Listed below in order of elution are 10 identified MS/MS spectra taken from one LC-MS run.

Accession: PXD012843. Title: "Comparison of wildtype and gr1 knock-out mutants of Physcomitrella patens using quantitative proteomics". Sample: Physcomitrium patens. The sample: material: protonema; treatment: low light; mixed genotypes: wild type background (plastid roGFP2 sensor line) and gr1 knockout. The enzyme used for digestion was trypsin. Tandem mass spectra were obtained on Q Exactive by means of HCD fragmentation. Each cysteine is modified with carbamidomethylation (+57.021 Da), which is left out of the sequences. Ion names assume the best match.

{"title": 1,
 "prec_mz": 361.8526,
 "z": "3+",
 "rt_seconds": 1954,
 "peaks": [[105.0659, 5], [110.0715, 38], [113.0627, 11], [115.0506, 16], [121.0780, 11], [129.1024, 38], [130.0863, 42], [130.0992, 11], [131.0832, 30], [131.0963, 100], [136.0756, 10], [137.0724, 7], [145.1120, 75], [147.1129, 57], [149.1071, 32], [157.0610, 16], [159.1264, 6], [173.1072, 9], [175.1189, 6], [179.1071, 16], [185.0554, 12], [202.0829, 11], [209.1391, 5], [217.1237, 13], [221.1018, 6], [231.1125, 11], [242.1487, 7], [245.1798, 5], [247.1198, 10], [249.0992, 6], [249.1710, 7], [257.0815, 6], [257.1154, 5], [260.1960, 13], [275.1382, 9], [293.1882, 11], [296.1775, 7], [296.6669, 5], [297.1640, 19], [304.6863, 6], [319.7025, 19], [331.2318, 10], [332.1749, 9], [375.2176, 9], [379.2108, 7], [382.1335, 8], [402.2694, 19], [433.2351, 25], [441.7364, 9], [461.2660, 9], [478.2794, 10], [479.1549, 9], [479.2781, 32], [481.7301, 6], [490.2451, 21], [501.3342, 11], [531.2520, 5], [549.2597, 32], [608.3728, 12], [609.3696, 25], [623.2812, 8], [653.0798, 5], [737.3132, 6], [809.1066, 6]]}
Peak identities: 147.1129 -> y(1), 260.1960 -> y(2), 331.2318 -> y(3), 402.2694 -> y(4), 501.3342 -> y(5), 319.7025 -> y(6)++, 441.7364 -> y(8)++, 202.0829 -> b(2), 129.1024 -> y(1)-H2O, 130.0863 -> y(1)-NH3, 375.2176 -> y(7)-H2O++, 490.2451 -> y(9)-NH3++, 185.0554 -> b(2)-NH3, 242.1487 -> internal VAA, 379.2108 -> internal HVAA, 382.1335 -> internal DEH, 110.0715 -> imm(H)
Proposed peptide: SNDEHVAAIK
Est. probability: 0.99
Chemical formula: C45H74N14O17 | Error: +0.3 ppm | Share of listed intensity explained: 32% | Cleavages seen: 7 of 9 | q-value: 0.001 | Precursor neutral mass: 1082.536 Da

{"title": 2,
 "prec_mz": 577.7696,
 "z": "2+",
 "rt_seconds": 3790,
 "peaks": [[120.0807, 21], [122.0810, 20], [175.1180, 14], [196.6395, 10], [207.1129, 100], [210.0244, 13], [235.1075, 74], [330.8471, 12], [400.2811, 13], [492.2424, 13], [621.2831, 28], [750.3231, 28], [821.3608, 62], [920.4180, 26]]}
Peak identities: 175.1180 -> y(1), 492.2424 -> y(4), 621.2831 -> y(5), 750.3231 -> y(6), 821.3608 -> y(7), 920.4180 -> y(8), 235.1075 -> b(2), 207.1129 -> a(2), 120.0807 -> imm(F)
Proposed peptide: SFVAEETSER
Est. probability: 0.99
Chemical formula: C48H75N13O20 | Error: -0.4 ppm | Share of listed intensity explained: 84% | Cleavages seen: 6 of 9 | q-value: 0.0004 | Precursor neutral mass: 1153.525 Da

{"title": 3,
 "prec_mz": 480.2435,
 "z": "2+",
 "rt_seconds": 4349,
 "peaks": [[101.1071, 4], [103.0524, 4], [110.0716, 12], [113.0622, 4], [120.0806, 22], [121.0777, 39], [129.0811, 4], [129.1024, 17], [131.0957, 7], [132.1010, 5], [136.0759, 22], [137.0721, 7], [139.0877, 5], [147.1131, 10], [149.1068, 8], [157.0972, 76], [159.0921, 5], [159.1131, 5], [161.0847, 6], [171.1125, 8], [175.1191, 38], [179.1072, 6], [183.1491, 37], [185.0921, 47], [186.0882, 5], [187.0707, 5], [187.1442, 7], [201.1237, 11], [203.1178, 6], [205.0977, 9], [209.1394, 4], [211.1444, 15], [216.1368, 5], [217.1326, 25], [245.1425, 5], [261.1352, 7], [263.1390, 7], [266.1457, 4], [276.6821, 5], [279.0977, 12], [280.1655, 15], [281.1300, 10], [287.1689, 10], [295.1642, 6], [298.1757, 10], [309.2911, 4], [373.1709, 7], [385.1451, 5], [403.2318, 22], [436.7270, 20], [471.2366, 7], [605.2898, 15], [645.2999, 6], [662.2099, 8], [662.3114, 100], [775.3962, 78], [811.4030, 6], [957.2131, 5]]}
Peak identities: 175.1191 -> y(1), 403.2318 -> y(3), 605.2898 -> y(5), 662.3114 -> y(6), 775.3962 -> y(7), 436.7270 -> y(8)++, 185.0921 -> b(2), 298.1757 -> b(3), 280.1655 -> b(3)-H2O, 157.0972 -> a(2), 471.2366 -> p-H2O++, 171.1125 -> internal LG, 183.1491 -> internal PL-CO, 211.1444 -> internal PL, 373.1709 -> internal LGSD
Proposed peptide: SPLGSDLDR
Est. probability: 0.99
Chemical formula: C39H66N12O16 | Error: +0.5 ppm | Share of listed intensity explained: 57% | Cleavages seen: 6 of 8 | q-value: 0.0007 | Precursor neutral mass: 958.472 Da

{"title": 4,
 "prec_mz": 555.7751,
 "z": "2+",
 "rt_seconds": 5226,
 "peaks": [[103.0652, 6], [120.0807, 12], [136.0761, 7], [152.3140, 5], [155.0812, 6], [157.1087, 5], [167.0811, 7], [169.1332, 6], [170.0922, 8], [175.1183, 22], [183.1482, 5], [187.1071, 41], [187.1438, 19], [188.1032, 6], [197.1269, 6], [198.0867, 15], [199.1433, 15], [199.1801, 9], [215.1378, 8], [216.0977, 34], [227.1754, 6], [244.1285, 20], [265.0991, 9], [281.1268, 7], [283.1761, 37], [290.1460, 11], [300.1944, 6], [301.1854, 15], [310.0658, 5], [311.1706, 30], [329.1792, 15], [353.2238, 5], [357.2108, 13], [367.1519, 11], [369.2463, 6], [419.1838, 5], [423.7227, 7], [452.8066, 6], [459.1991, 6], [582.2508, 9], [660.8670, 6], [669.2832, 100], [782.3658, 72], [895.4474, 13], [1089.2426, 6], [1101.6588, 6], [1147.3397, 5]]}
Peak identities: 175.1183 -> y(1), 290.1460 -> y(2), 419.1838 -> y(3), 582.2508 -> y(4), 669.2832 -> y(5), 782.3658 -> y(6), 895.4474 -> y(7), 216.0977 -> b(3), 329.1792 -> b(4), 157.1087 -> y(1)-H2O, 198.0867 -> b(3)-H2O, 311.1706 -> b(4)-H2O, 188.1032 -> a(3), 301.1854 -> a(4), 187.1438 -> internal TL-CO, 197.1269 -> internal TL-H2O, 199.1801 -> internal LI-CO, 215.1378 -> internal TL, 227.1754 -> internal LI, 136.0761 -> imm(Y)
Proposed peptide: GGTLISYEDR
Est. probability: 0.99
Chemical formula: C47H75N13O18 | Error: +0.3 ppm | Share of listed intensity explained: 60% | Cleavages seen: 7 of 9 | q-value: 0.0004 | Precursor neutral mass: 1109.536 Da

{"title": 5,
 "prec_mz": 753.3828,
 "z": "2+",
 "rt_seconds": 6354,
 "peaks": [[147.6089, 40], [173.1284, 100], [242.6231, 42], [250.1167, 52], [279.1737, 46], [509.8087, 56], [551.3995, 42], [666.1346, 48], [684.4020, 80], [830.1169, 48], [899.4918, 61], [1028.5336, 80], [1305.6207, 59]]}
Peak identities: 684.4020 -> y(6), 899.4918 -> y(8), 1028.5336 -> y(9), 1305.6207 -> y(11), 173.1284 -> a(2)
Proposed peptide: TVNYENTPIAVER
Est. probability: 0.90
Chemical formula: C65H104N18O23 | Error: -0.7 ppm | Share of listed intensity explained: 50% | Cleavages seen: 4 of 12 | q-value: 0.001 | Precursor neutral mass: 1504.751 Da

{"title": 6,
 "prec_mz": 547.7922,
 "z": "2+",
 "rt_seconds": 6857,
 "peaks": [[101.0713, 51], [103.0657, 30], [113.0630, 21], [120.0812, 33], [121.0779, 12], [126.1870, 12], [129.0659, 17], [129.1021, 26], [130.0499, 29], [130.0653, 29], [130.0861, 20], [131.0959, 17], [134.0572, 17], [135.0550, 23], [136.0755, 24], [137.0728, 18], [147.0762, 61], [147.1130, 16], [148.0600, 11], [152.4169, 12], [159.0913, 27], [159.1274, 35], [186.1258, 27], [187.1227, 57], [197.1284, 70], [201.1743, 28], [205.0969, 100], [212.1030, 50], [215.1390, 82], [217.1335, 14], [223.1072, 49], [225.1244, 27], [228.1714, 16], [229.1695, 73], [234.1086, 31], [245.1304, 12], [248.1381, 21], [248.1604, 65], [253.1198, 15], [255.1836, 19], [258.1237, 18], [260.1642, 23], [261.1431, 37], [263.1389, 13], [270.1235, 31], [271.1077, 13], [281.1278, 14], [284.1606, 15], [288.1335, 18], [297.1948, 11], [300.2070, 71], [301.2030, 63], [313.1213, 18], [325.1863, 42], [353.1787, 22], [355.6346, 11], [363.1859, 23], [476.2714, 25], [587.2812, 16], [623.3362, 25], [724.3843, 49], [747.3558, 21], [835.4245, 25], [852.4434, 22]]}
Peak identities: 147.1130 -> y(1), 248.1604 -> y(2), 363.1859 -> y(3), 476.2714 -> y(4), 623.3362 -> y(5), 724.3843 -> y(6), 852.4434 -> y(7), 129.1021 -> y(1)-H2O, 130.0861 -> y(1)-NH3, 835.4245 -> y(7)-NH3, 225.1244 -> b(2)-H2O, 353.1787 -> b(3)-H2O, 215.1390 -> a(2), 101.0713 -> imm(Q), 120.0812 -> imm(F)
Proposed peptide: EIQTFLDTK
Est. probability: 0.99
Chemical formula: C49H79N11O17 | Error: +3.9 ppm | Share of listed intensity explained: 27% | Cleavages seen: 7 of 8 | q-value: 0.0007 | Precursor neutral mass: 1093.570 Da

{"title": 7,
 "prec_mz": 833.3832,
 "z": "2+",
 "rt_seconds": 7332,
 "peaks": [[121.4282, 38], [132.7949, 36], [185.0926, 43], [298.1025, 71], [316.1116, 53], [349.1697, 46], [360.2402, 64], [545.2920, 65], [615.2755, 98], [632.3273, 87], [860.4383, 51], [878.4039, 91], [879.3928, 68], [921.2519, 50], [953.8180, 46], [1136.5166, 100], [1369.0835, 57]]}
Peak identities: 349.1697 -> y(3), 545.2920 -> y(5), 632.3273 -> y(6), 860.4383 -> y(8), 1136.5166 -> y(10), 316.1116 -> b(3), 298.1025 -> b(3)-H2O, 185.0926 -> internal SP
Proposed peptide: EADLTEM[Oxidation]LDSPVSDK
Est. probability: 0.90
Chemical formula: C68H112N16O30S | Error: +4.0 ppm | Share of listed intensity explained: 48% | Cleavages seen: 6 of 14 | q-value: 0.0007 | Precursor neutral mass: 1664.752 Da

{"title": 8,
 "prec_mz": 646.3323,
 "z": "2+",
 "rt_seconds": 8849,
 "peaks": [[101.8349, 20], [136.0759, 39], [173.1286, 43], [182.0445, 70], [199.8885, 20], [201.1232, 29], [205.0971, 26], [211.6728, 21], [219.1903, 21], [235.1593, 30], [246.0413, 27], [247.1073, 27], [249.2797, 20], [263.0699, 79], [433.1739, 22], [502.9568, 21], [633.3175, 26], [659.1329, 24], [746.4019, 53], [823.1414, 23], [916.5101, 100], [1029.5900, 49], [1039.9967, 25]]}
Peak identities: 633.3175 -> y(5), 746.4019 -> y(6), 916.5101 -> y(8), 1029.5900 -> y(9), 263.0699 -> b(2), 433.1739 -> b(4), 173.1286 -> internal SI-CO, 201.1232 -> internal SI
Proposed peptide: DM[Oxidation]IGILEESIR
Est. probability: 0.99
Chemical formula: C54H94N14O20S | Error: +0.8 ppm | Share of listed intensity explained: 49% | Cleavages seen: 5 of 10 | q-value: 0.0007 | Precursor neutral mass: 1290.650 Da

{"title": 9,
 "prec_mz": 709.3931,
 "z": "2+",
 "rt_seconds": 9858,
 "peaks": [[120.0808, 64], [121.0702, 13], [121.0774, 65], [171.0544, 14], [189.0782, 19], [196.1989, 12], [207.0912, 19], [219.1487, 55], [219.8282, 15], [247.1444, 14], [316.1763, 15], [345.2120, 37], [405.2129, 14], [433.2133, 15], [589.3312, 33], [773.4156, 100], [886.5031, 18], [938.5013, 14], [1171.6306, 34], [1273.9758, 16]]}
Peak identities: 345.2120 -> y(3), 589.3312 -> y(5), 773.4156 -> y(7), 886.5031 -> y(8), 1171.6306 -> y(11), 247.1444 -> b(2), 219.1487 -> a(2), 120.0808 -> imm(F)
Proposed peptide: VFGDIIPSPFPTK
Est. probability: 0.90
Chemical formula: C69H104N14O18 | Error: +4.5 ppm | Share of listed intensity explained: 60% | Cleavages seen: 5 of 12 | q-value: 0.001 | Precursor neutral mass: 1416.772 Da

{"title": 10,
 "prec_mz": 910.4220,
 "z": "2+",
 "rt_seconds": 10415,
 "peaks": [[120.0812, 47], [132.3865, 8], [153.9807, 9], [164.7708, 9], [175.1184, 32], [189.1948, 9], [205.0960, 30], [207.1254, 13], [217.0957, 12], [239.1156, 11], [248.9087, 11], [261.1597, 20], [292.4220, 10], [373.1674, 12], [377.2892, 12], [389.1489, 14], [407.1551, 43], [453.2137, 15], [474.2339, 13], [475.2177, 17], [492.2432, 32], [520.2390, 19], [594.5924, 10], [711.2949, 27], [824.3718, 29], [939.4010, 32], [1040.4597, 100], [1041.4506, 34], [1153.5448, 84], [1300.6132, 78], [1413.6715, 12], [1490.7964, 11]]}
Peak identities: 175.1184 -> y(1), 453.2137 -> y(3), 711.2949 -> y(5), 824.3718 -> y(6), 939.4010 -> y(7), 1040.4597 -> y(8), 1153.5448 -> y(9), 1300.6132 -> y(10), 1413.6715 -> y(11), 205.0960 -> b(2), 407.1551 -> b(4), 520.2390 -> b(5), 389.1489 -> b(4)-H2O, 492.2432 -> a(5), 261.1597 -> internal LF, 120.0812 -> imm(F)
Proposed peptide: FGSDLFITDIEEYDR
Est. probability: 0.99
Chemical formula: C82H118N18O29 | Error: -1.0 ppm | Share of listed intensity explained: 75% | Cleavages seen: 10 of 14 | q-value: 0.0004 | Precursor neutral mass: 1818.829 Da